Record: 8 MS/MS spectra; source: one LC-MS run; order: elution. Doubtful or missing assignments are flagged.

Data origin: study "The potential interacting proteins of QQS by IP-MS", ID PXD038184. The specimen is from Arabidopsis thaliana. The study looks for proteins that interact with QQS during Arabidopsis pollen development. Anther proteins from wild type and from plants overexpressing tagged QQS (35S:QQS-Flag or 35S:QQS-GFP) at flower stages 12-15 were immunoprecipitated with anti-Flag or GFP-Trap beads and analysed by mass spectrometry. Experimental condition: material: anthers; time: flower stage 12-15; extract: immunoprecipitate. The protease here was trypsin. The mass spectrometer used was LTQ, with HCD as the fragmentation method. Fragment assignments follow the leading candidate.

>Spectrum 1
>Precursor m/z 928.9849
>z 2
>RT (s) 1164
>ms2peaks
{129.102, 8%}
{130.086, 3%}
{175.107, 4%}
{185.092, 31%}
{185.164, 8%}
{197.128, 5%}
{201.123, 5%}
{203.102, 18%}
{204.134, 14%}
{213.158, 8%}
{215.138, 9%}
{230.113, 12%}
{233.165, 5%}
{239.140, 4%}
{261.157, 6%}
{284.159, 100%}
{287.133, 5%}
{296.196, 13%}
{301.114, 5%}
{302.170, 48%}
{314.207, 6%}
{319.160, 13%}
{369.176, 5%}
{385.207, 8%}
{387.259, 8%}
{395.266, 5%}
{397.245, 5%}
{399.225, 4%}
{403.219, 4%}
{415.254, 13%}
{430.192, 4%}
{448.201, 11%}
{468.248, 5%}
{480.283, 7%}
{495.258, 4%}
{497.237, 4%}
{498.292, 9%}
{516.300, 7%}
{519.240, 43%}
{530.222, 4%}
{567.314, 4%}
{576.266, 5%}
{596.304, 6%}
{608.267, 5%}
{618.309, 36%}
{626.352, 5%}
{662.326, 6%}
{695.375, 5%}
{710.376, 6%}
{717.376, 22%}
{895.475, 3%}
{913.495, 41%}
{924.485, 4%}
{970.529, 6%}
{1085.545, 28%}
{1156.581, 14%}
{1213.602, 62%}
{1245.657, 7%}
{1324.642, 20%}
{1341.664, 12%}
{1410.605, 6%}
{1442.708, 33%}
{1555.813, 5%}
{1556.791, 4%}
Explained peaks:
129.102,y(1)-H2O
130.086,y(1)-NH3
175.107,a(2)
185.092,b(2)-H2O
185.164,int VI-CO
197.128,int PV
201.123,int TV
203.102,b(2)
204.134,y(2)
213.158,int VI
215.138,int IT
230.113,int TQ
284.159,b(3)-H2O
287.133,int TQG
296.196,int PVV
301.114,int GAD(cam)
302.170,b(3)
314.207,int TVI
319.160,y(3)
369.176,int D(cam)PV
387.259,a(4)
395.266,int PVVV
397.245,b(4)-H2O
399.225,int VVAE
415.254,b(4)
430.192,y(4)-H2O
448.201,y(4)
498.292,b(5)-H2O
516.300,b(5)
519.240,y(5)
618.309,y(6)
626.352,b(6)-H2O
662.326,y(13)-H2O^2
717.376,y(7)
913.495,y(9)
1085.545,y(10)
1156.581,y(11)
1213.602,y(12)
1324.642,y(13)-NH3
1341.664,y(13)
1442.708,y(14)
Call: TTVITQGAD(cam)PVVVAEDGK (0.75)

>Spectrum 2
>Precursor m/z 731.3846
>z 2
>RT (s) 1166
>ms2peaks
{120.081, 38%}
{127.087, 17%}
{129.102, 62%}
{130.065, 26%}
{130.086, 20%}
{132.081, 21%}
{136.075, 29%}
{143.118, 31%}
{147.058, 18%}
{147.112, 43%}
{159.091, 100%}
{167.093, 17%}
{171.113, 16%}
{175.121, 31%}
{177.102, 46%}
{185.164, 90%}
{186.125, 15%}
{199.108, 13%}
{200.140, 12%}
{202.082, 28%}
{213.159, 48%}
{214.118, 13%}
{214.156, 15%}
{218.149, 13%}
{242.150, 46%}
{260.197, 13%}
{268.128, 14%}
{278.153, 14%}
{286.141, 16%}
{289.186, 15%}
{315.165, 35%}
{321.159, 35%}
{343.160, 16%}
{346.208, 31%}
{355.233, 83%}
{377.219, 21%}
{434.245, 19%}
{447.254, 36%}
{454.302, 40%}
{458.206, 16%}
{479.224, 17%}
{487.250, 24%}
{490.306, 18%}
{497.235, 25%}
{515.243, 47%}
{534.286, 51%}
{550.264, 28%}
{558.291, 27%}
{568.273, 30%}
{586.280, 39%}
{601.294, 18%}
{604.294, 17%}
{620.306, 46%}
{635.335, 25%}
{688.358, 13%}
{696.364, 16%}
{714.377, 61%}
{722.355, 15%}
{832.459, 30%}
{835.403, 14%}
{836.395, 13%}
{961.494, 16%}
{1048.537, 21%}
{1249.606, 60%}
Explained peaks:
129.102,y(1)-H2O
130.086,y(1)-NH3
147.112,y(1)
185.164,a(2)
213.159,b(2)
321.159,y(2)
434.245,y(3)
620.306,y(5)
832.459,y(7)
961.494,y(8)
1048.537,y(9)
1249.606,y(11)
Call: IVSNSEVIGEIC(pam)K (0.75)

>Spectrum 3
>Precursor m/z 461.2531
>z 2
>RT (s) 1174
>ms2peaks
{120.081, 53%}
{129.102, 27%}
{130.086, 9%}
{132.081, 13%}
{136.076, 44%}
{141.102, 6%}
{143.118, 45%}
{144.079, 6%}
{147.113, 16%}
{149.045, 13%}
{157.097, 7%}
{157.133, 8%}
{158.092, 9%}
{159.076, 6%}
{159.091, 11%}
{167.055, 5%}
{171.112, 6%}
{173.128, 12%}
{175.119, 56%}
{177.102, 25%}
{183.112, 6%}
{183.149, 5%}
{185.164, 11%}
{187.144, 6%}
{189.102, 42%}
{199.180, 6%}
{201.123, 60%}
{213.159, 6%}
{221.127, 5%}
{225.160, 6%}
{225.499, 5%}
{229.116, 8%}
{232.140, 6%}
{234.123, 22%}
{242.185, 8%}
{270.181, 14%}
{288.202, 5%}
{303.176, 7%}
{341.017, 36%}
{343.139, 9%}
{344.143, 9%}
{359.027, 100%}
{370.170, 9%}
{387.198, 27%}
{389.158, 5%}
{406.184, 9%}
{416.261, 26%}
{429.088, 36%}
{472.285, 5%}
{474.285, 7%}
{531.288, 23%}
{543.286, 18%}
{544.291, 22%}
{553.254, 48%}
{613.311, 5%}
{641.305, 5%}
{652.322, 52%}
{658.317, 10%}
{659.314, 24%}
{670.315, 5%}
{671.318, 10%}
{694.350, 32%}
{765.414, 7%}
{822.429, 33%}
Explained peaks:
120.081,Imm-F
129.102,a(2)
157.097,b(2)
158.092,y(1)-NH3
175.119,y(1)
232.140,y(2)
242.185,a(3)
270.181,b(3)
389.158,y(3)-NH3
406.184,y(3)
553.254,y(4)
652.322,y(5)
822.429,y(7)
Call: VGIVFC(pam)GR (0.75)

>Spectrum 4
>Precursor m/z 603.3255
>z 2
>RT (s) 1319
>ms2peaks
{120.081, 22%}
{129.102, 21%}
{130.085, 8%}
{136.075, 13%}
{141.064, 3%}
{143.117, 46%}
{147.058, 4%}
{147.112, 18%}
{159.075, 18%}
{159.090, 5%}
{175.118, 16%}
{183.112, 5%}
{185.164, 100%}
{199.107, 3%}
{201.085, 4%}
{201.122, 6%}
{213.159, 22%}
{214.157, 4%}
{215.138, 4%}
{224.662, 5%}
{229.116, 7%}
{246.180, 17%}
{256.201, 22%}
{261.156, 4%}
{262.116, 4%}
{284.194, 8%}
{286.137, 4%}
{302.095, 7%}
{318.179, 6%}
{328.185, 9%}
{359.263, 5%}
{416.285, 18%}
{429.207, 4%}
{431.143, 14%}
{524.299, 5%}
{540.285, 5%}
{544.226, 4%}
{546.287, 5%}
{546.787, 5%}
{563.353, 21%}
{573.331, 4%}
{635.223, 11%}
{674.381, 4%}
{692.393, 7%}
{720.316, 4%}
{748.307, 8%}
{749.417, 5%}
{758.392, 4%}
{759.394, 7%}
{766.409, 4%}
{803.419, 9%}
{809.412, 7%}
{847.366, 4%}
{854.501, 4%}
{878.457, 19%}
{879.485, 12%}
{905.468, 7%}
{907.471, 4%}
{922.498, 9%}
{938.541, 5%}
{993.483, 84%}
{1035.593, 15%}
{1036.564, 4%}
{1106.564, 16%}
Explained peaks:
120.081,Imm-F
129.102,y(1)-H2O
130.085,y(1)-NH3
147.112,y(1)
185.164,a(2)
201.122,int LD-CO
213.159,b(2)
229.116,int LD
246.180,y(2)
302.095,int DE(cam)
318.179,int FGI
328.185,b(3)
359.263,y(3)
416.285,y(4)
544.226,int LDE(cam)E
563.353,y(5)
674.381,y(6)-H2O
692.393,y(6)
878.457,y(7)
993.483,y(8)
1106.564,y(9)
Call: VLDE(cam)EFGIVK (0.65); else VLDEE(cam)FGIVK (0.10)
The site of the modification is ambiguous.

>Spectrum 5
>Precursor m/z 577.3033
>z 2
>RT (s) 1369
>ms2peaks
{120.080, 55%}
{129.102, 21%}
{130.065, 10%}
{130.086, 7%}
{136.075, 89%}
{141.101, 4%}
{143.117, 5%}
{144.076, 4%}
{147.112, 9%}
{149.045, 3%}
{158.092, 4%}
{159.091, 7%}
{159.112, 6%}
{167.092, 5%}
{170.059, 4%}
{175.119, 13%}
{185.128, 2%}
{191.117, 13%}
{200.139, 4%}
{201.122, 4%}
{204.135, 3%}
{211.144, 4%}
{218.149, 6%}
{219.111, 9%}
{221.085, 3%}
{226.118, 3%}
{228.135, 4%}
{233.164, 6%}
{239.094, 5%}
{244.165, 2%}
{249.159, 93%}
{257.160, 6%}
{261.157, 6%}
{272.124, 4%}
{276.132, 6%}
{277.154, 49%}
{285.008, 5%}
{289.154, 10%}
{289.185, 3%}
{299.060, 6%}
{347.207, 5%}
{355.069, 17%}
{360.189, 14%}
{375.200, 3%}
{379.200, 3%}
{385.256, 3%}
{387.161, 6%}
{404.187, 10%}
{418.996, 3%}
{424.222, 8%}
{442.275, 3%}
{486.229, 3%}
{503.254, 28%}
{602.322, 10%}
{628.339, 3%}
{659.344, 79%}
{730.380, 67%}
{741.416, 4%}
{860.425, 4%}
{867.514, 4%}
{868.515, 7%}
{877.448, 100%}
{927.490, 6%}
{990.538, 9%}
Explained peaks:
120.080,Imm-F
136.075,Imm-Y
158.092,y(1)-NH3
175.119,y(1)
191.117,int FA-CO
219.111,int FA
228.135,int AGV
233.164,int LF-CO
249.159,a(2)
261.157,int LF
272.124,int VD(cam)
276.132,int FAG
277.154,b(2)
375.200,int FAGV
387.161,y(3)-NH3
404.187,y(3)
424.222,b(3)
486.229,y(4)-NH3
503.254,y(4)
602.322,y(5)
659.344,y(6)
730.380,y(7)
860.425,y(8)-NH3
877.448,y(8)
990.538,y(9)
Call: YLFAGVVD(cam)GR (0.65)

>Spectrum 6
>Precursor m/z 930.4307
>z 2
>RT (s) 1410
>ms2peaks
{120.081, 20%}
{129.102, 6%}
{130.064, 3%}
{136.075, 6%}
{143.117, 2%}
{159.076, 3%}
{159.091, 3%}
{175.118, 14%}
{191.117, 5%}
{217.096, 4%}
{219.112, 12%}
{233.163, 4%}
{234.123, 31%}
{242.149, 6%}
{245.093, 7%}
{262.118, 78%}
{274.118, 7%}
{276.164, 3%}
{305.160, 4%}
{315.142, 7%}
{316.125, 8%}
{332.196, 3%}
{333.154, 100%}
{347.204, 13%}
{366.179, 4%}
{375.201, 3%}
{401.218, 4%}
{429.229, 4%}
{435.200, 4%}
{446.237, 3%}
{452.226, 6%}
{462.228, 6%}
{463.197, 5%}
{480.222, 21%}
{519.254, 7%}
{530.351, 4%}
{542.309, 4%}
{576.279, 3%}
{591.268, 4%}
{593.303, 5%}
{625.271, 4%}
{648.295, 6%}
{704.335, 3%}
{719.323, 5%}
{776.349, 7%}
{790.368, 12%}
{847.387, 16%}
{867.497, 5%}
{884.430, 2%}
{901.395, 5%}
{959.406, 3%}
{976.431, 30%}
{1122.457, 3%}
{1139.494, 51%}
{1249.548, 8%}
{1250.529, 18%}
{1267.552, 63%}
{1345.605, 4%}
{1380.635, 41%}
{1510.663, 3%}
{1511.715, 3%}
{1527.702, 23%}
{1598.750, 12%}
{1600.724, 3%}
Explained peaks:
120.081,Imm-F
136.075,Imm-Y
175.118,y(1)
191.117,int FA-CO
219.112,int FA
234.123,a(2)
242.149,int IQ
245.093,b(2)-NH3
262.118,b(2)
276.164,y(2)
305.160,a(3)
315.142,b(3)-H2O
316.125,b(3)-NH3
332.196,int AFI
333.154,b(3)
347.204,y(3)
366.179,int FAF
452.226,a(4)
462.228,y(4)
463.197,b(4)-NH3
480.222,b(4)
576.279,b(5)-NH3
593.303,b(5)
625.271,y(10)-H2O^2
648.295,y(5)
704.335,b(6)-NH3
776.349,y(6)
847.387,y(7)
884.430,b(7)
959.406,y(8)-NH3
976.431,y(8)
1122.457,y(9)-NH3
1139.494,y(9)
1249.548,y(10)-H2O
1250.529,y(10)-NH3
1267.552,y(10)
1380.635,y(11)
1510.663,y(12)-NH3
1527.702,y(12)
1598.750,y(13)
Call: NFAFIQYEAQE(cam)DATR (0.35); else NFAFIQYEAQED(cam)ATR (0.25); else NFAFIQYE(cam)AQEDATR (0.10)
The site of the modification is ambiguous.

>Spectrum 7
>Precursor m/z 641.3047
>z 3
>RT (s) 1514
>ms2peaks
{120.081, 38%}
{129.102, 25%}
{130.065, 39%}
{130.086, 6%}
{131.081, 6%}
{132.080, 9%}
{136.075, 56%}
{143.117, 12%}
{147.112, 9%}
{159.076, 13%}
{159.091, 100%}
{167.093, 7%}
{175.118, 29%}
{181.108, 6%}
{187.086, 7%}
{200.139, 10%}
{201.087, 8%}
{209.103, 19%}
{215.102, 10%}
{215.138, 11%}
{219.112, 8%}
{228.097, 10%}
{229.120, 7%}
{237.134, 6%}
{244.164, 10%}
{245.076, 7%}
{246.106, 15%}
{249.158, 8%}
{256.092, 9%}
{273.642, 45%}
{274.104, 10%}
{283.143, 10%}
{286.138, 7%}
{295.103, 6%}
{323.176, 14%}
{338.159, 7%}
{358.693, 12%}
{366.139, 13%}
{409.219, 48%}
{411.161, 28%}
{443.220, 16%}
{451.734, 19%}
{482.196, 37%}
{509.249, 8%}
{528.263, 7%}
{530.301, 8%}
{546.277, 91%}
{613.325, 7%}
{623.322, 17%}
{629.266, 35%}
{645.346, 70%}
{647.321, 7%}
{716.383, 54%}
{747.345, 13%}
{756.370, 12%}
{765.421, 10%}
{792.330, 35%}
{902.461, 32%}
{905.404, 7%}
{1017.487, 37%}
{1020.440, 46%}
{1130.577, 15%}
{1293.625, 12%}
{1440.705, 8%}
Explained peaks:
120.081,Imm-F
136.075,Imm-Y
159.091,Imm-W
175.118,y(1)
181.108,int HA-CO
209.103,int HA
219.112,int AF
229.120,int LD
237.134,int VH
246.106,a(2)
256.092,b(2)-H2O
273.642,y(4)^2
274.104,b(2)
323.176,y(5)^2
358.693,y(6)^2
409.219,y(3)
411.161,b(3)
443.220,y(7)-NH3^2
451.734,y(7)^2
482.196,b(4)
509.249,y(8)^2
528.263,y(4)-H2O
546.277,y(4)
629.266,b(5)
645.346,y(5)
647.321,y(10)^2
716.383,y(6)
756.370,y(12)^2
792.330,b(6)
902.461,y(7)
905.404,b(7)
1017.487,y(8)
1020.440,b(8)
1130.577,y(9)
1293.625,y(10)
1440.705,y(11)
Call: (cam)-SEHAFYLDWAVHSFR (0.45); else SE(cam)HAFYLDWAVHSFR (0.25)
The site of the modification is ambiguous.

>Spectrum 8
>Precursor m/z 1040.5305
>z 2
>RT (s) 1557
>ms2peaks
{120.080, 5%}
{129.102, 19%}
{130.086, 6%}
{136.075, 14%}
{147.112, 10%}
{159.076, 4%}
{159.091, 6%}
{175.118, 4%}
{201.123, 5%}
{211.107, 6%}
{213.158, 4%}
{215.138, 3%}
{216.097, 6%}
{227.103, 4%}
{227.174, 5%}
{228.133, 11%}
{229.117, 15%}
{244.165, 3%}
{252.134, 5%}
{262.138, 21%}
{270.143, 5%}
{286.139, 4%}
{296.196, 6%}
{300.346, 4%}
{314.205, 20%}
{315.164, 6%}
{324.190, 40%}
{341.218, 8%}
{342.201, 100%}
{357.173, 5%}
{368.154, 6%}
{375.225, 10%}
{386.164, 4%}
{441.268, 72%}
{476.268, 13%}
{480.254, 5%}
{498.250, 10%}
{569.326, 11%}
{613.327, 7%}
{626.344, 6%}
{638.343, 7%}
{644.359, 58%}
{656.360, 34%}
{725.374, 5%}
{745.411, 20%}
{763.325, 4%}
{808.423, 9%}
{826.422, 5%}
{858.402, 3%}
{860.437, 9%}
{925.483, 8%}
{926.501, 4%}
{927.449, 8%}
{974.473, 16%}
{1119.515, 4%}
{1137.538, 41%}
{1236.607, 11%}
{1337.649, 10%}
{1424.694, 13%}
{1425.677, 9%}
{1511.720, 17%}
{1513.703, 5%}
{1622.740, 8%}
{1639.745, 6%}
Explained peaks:
129.102,y(1)-H2O
130.086,y(1)-NH3
136.075,Imm-Y
147.112,y(1)
201.123,a(2)
211.107,b(2)-H2O
213.158,int IV
215.138,int TI
216.097,int QS
228.133,int VQ
229.117,b(2)
252.134,int TPA-H2O
262.138,y(2)
270.143,int TPA
314.205,a(3)
315.164,int VQS
324.190,b(3)-H2O
341.218,int IVQ
342.201,b(3)
375.225,y(3)
441.268,b(4)
476.268,y(4)
569.326,b(5)
626.344,y(6)-H2O
638.343,b(6)-H2O
644.359,y(6)
656.360,b(6)
725.374,b(7)-H2O
745.411,y(7)
826.422,b(8)-H2O
860.437,y(8)
974.473,y(9)
1119.515,y(10)-H2O
1137.538,y(10)
1236.607,y(11)
1337.649,y(12)
1424.694,y(13)
1511.720,y(14)
1622.740,y(15)-NH3
Call: (fo)-VTIVQSSTVYNDTPATIDK (0.45); else (fo)-VTIVQSSTVYNDTPATLDK (0.45)
Mass alone cannot separate the I and L versions.